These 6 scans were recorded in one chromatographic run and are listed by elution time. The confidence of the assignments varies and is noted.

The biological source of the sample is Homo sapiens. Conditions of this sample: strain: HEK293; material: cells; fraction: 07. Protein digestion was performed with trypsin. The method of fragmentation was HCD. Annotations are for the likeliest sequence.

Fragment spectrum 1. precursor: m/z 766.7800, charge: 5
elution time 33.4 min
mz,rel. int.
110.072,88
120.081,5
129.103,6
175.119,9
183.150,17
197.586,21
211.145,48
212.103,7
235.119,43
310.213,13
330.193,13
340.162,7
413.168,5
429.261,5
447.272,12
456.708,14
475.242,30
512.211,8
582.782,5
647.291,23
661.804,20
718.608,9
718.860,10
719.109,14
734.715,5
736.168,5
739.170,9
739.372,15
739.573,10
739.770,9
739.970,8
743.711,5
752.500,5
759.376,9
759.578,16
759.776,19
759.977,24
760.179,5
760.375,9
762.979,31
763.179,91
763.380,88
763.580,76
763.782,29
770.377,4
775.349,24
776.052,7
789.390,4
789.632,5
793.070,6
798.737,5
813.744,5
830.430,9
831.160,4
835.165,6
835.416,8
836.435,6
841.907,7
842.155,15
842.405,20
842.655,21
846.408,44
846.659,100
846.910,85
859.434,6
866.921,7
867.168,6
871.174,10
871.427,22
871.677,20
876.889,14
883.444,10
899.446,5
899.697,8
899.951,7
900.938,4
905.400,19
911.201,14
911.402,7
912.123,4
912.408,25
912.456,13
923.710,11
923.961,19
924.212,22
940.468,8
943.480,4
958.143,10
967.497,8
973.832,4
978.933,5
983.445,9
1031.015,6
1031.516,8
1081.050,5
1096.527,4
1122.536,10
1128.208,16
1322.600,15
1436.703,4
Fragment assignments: y1 +R = 175.119 | y3 +HY = 475.242 | y5 +GD = 647.291 | y6 +Q = 775.349 | y7 +H = 912.408 | y7++ = 456.708 | y8 +A = 983.445 | y11 +PNQ = 1322.600 | y11++ = 661.804 | y22+++ = 883.444 | y23+++ +S = 912.456 | y24++ +H = 1436.703 | y24+++ = 958.143 | y32^5 = 739.372 | b2 +HP = 235.119 | b4 +LV = 447.272 | b3-H2O = 330.193 | b4-H2O = 429.261 | b9-H2O = 940.468 | b11-H2O++ = 582.782 | parent-H2O^5 = 763.179 | parent-NH3^5 = 763.380 | int. PLV = 310.213 | int. PNQ = 340.162 | int. PNQGD = 512.211 | immonium H = 110.072 | immonium F = 120.081 | y32^5 M+1 = 739.573 | y32^5 M+2 = 739.770 | y32^5 M+3 = 739.970 | parent-NH3^5 M+1 = 763.580 | parent-NH3^5 M+2 = 763.782
Best hit: HPLVPNQGDHSAHLPRPQQ[Deamidated]HFLPNQAHQGDHYR
Confidence in the match: very low, 30%
Close rivals: HPLVPNQGDHSAHLPRPQ[Deamidated]QHFLPNQAHQGDHYR - very low, 30%; HPLVPNQGDHSAHLPRPQQHFLPNQAHQGDHYR picked at isotope +1 - very low, 10%; HPLVPNQ[Deamidated]GDHSAHLPRPQQHFLPNQAHQGDHYR - very low, 10%; something unlisted - very low, 20%

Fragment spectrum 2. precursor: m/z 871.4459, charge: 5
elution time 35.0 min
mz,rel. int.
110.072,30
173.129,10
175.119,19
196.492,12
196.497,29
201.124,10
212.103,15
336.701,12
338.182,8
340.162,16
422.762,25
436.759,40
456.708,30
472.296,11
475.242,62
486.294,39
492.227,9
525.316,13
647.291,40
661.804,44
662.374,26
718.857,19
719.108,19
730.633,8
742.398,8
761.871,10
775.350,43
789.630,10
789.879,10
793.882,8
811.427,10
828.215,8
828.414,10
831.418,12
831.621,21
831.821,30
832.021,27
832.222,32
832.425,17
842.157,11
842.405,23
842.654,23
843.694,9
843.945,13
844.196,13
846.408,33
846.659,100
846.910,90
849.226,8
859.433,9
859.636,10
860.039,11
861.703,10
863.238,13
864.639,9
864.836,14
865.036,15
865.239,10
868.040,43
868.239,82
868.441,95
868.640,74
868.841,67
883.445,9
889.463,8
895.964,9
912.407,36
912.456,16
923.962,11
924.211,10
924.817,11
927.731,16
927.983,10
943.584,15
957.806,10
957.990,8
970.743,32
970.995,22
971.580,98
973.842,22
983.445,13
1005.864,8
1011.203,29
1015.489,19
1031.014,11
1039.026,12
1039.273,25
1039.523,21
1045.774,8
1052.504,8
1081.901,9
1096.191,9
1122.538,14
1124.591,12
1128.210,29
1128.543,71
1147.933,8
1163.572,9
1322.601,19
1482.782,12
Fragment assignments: y1 +R = 175.119 | y2 +Y = 338.182 | y3 +H = 475.242 | y5 +GD = 647.291 | y6 +Q = 775.350 | y7 +H = 912.407 | y7++ = 456.708 | y8 +A = 983.445 | y8++ = 492.227 | y11 +PNQ = 1322.601 | y11++ = 661.804 | y19++ = 1163.572 | y21+++ +HL = 859.433 | y24+++ +HSA = 957.806 | y29+++ = 1128.210 | y36^5 = 831.418 | b2 +LS = 201.124 | b5 +PAR = 525.316 | b6 +H = 662.374 | b8++ +PL = 436.759 | b9 +V = 971.580 | b9++ = 486.294 | b14 = 1482.782 | b17++ +HSA = 889.463 | b18++ +H = 957.990 | b27+++ = 1011.203 | b31+++ = 1147.933 | b7-NH3 = 742.398 | a2 = 173.129 | a9 = 943.584 | parent-NH3^5 = 868.040 | int. PNQ = 340.162 | immonium H = 110.072 | y36^5 M+1 = 831.621 | y36^5 M+2 = 831.821 | y36^5 M+3 = 832.021 | parent-NH3^5 M+1 = 868.239 | parent-NH3^5 M+2 = 868.441 | parent-NH3^5 M+3 = 868.640 | y29+++ M+1 = 1128.543
Best hit: LSPARHPLVPNQGDHSAHLPRPQQHFLPNQAHQGDHYR
Confidence in the match: fairly high, 90%
Modified residues: none; Stretches of unproven order: L1-S2, P3-R5, P7-L8, P10-D14, H15-A17, P20-L27, P28-Q30, G34-D35

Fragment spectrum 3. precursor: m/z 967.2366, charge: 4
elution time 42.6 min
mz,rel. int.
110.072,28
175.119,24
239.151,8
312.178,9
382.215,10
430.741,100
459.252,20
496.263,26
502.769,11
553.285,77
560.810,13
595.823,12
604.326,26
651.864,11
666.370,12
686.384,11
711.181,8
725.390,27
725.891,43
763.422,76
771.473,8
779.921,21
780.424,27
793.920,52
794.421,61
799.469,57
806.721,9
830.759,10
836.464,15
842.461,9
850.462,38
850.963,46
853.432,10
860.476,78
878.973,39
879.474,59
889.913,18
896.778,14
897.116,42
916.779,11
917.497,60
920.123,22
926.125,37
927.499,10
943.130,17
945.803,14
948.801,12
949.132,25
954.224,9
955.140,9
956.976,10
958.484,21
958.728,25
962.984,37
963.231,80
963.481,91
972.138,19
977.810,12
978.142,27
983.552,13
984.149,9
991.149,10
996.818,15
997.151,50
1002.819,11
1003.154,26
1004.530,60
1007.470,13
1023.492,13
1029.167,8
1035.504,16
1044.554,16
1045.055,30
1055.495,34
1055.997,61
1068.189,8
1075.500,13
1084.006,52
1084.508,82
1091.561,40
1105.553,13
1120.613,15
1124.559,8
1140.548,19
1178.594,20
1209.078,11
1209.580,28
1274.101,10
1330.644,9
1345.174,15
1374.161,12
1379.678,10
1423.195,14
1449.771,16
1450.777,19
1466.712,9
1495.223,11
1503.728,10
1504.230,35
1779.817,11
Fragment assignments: y1 +R = 175.119 | y2 +H = 312.178 | y4 +PS = 496.263 | y5 +G = 553.285 | y6 +L = 666.370 | y7 +P = 763.422 | y7++ = 382.215 | y8 +P = 860.476 | y8++ = 430.741 | y9 +G = 917.497 | y9++ = 459.252 | y10 +S = 1004.530 | y10++ = 502.769 | y11 +S = 1091.561 | y12 +S = 1178.594 | y14 +SN = 1379.678 | y21++ = 889.913 | y24++ +PPH = 1055.495 | y25++ +G = 1084.006 | y26++ +L = 1140.548 | y27++ +H = 1209.078 | b6 = 686.384 | b7 +L = 799.469 | b9 +PS = 983.552 | b10 +H = 1120.613 | b10++ = 560.810 | b11++ +S = 604.326 | b13 +LE = 1449.771 | b13++ = 725.390 | b14++ +H = 793.920 | b15++ +L = 850.462 | b16++ +G = 878.973 | b17++ +P = 927.499 | b19++ +PH = 1044.554 | b28+++ = 896.778 | b32++ = 1503.728 | b32+++ = 1002.819 | y8-H2O = 842.461 | y25-NH3++ = 1075.500 | b2-NH3 = 239.151 | b12-H2O++ = 651.864 | b30-NH3++ = 1423.195 | b31-NH3++ = 1466.712 | b32-NH3++ = 1495.223 | a7 = 771.473 | parent-NH3++++ = 962.984 | immonium H = 110.072 | b13++ M+1 = 725.891 | b14++ M+1 = 794.421 | b15++ M+1 = 850.963 | b16++ M+1 = 879.474 | b28+++ M+1 = 897.116 | parent-NH3++++ M+1 = 963.231 | parent-NH3++++ M+2 = 963.481 | b32+++ M+1 = 1003.154 | b19++ M+1 = 1045.055 | y24++ M+1 = 1055.997 | y25++ M+1 = 1084.508 | y27++ M+1 = 1209.580 | b13 M+1 = 1450.777
Best hit: VRESLTLPSHSLEHLGPPHGGGGGGGSNSSSGPPLGPSHR
Confidence in the match: high, 99%
Modified residues: none; Stretches of unproven order: V1-T6, P8-S9, L12-E13, P18-H19, S27-N28, P37-S38

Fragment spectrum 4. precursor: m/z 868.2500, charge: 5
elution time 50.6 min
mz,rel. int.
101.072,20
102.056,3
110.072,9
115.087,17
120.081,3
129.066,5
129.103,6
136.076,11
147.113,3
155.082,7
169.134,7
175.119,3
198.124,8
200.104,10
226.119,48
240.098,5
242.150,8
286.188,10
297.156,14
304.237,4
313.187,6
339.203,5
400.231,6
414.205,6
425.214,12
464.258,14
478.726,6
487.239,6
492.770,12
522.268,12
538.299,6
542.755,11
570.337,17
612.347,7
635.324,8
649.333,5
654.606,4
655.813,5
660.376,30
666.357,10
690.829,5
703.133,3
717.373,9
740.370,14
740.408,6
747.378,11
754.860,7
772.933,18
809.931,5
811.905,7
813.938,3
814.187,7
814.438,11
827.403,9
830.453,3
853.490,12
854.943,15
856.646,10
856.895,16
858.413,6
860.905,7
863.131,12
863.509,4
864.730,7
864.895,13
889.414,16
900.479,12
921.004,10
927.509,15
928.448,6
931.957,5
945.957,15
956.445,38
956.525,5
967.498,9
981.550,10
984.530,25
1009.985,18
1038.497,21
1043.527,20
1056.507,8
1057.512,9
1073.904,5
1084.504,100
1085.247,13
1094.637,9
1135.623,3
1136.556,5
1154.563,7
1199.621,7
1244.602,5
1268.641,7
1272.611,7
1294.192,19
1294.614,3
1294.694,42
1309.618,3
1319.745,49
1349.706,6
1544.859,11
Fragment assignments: y1 +K = 147.113 | y5 = 612.347 | y6 +Q = 740.408 | y7 +L = 853.490 | y8 +Q = 981.550 | y9 +L = 1094.637 | y11 +PQ = 1319.745 | y11++ = 660.376 | y13 +PQ = 1544.859 | y13++ = 772.933 | y16++ +PAQ = 921.004 | y17++ +A = 956.525 | y23++ = 1294.192 | y23+++ = 863.131 | b7 = 740.370 | b8 +S = 827.403 | b8++ = 414.205 | b9 +E = 956.445 | b9++ = 478.726 | b10 +Q = 1084.504 | b10++ = 542.755 | b12 +PQ = 1309.618 | b13++ +A = 690.829 | b14++ +Q = 754.860 | b33+++ = 1199.621 | y1-H2O = 129.103 | y24-NH3++ = 1349.706 | a9 = 928.448 | a10 = 1056.507 | int. PQA = 297.156 | int. AQL = 313.187 | int. LQP = 339.203 | int. QPQA = 425.214 | int. PAQPQ = 522.268 | int. PQAQL = 538.299 | int. PQAQLQ = 666.357 | immonium Q = 101.072 | immonium E = 102.056 | immonium H = 110.072 | a10 M+1 = 1057.512 | y23++ M+1 = 1294.694
Best hit: SPVRGQDSEQPQAQLQPEAQLHAPAQPQPQLQLQLQSHK picked at isotope +1
Confidence in the match: very low, 35%
Close rivals: SPVRGQDSEQPQAQLQ[Deamidated]PEAQLHAPAQPQPQLQLQLQSHK - very low, 25%; SPVRGQDSEQPQAQLQPEAQ[Deamidated]LHAPAQPQPQLQLQLQSHK - very low, 20%; SPVRGQDSEQPQAQ[Deamidated]LQPEAQLHAPAQPQPQLQLQLQSHK - very low, 5%

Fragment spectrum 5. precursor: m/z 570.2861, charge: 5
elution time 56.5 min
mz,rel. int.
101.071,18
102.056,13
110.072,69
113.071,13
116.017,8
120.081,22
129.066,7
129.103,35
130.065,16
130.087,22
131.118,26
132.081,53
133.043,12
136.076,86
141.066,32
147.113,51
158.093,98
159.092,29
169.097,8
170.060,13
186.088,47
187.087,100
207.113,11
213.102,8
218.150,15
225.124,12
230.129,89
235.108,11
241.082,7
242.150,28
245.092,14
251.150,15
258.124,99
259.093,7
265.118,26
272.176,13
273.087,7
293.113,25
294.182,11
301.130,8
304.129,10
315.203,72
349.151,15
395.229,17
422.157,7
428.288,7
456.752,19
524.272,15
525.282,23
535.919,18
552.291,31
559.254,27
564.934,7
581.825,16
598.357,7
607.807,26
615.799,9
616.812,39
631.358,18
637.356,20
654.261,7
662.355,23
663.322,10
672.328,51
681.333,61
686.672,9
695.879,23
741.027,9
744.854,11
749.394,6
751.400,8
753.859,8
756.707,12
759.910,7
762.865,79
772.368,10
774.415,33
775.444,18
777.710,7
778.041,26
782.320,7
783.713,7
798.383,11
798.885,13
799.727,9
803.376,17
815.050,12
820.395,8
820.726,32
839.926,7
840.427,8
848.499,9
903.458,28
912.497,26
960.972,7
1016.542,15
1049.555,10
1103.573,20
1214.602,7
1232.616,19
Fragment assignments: y1 +K = 147.113 | y2 +A = 218.150 | y3 +P = 315.203 | y4 +I = 428.288 | y6 +SM[Oxidation] = 662.355 | y7 +I = 775.444 | y8 +H = 912.497 | y8++ = 456.752 | y9 +H = 1049.555 | y9++ = 525.282 | y10++ +L = 581.825 | y11++ +V = 631.358 | y12++ +E = 695.879 | y13++ +Q = 759.910 | y14++ +C[Carbamidomethyl] = 839.926 | y16++ +NQ = 960.972 | y17+++ +H = 686.672 | y18+++ +Y = 741.027 | y19+++ +Q = 783.713 | b2 +AW = 258.124 | y1-H2O = 129.103 | y1-NH3 = 130.087 | y6-CH4SO = 598.357 | y8-CH4SO = 848.499 | y13-NH3++ = 751.400 | a2 = 230.129 | immonium Q = 101.071 | immonium E = 102.056 | immonium H = 110.072 | immonium C(cam) = 133.043 | immonium Y = 136.076 | immonium W = 159.092 | y14++ M+1 = 840.427
Best hit: AWLQQYHNQC[Carbamidomethyl]QEVLHHISM[Oxidation]IPAK
Confidence in the match: high, 99%
Modified residues: carbamidomethylation on C10 and oxidation on M19; Stretches of unproven order: A1-W2, L3-Q4, N8-Q9, S18-M19

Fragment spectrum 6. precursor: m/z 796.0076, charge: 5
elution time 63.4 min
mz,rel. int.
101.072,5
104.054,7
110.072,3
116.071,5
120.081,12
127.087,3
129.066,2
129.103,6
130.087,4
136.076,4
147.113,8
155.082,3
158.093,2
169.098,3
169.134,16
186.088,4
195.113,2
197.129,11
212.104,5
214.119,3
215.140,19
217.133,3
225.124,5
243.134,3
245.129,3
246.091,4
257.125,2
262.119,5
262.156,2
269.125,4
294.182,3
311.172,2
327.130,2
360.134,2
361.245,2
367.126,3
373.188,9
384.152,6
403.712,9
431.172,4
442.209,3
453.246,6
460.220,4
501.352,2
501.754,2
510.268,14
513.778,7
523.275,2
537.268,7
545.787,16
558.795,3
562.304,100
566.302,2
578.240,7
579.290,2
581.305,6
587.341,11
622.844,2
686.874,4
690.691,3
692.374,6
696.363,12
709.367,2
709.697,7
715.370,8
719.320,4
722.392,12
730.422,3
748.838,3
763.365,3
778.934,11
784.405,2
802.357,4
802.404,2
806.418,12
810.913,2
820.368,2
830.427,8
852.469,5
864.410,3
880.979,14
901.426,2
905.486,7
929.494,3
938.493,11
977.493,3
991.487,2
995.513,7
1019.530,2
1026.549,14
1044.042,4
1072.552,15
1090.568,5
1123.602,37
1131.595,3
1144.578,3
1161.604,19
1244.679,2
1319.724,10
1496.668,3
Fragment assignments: y1 +K = 147.113 | y3 +TL = 361.245 | y5 +PE = 587.341 | y7 +NE = 830.427 | y8 +V = 929.494 | y9 +P = 1026.549 | y9++ = 513.778 | y10 +P = 1123.602 | y10++ = 562.304 | y12 +PV = 1319.724 | b6 = 579.290 | b7 +I = 692.374 | b8 +N = 806.418 | b8++ = 403.712 | b9 +V = 905.486 | b9++ = 453.246 | b10 +N = 1019.530 | b10++ = 510.268 | b11 +A = 1090.568 | b11++ = 545.787 | b12 +A = 1161.604 | b12++ = 581.305 | b16++ = 810.913 | y1-H2O = 129.103 | y1-NH3 = 130.087 | y13-H2O++ = 686.874 | b10-NH3++ = 501.754 | b11-H2O = 1072.552 | b11-NH3++ = 537.268 | b12-NH3 = 1144.578 | b16-NH3++ = 802.404 | int. NA-CO = 158.093 | int. AP = 169.098 | int. PV-CO = 169.134 | int. NA = 186.088 | int. PP = 195.113 | int. PV = 197.129 | int. NV = 214.119 | int. TL = 215.140 | int. PF-CO = 217.133 | int. PF = 245.129 | int. NM = 246.091 | int. NAA = 257.125 | int. FN = 262.119 | int. PVP = 294.182 | int. PVN = 311.172 | int. NMN = 360.134 | int. PFQ = 373.188 | int. NMNA = 431.172 | int. PFQS = 460.220 | int. PFQSMQ = 719.320 | immonium Q = 101.072 | immonium M = 104.054 | immonium H = 110.072 | immonium F = 120.081
Best hit: PLHSSGINVNAAPFQSMQTVFNMNAPVPPVNEPETLK
Confidence in the match: fairly high, 90%
Modified residues: none; Stretches of unproven order: P1-G6, P13-S16, M17-A25, P26-V27, N31-E32, P33-E34, T35-L36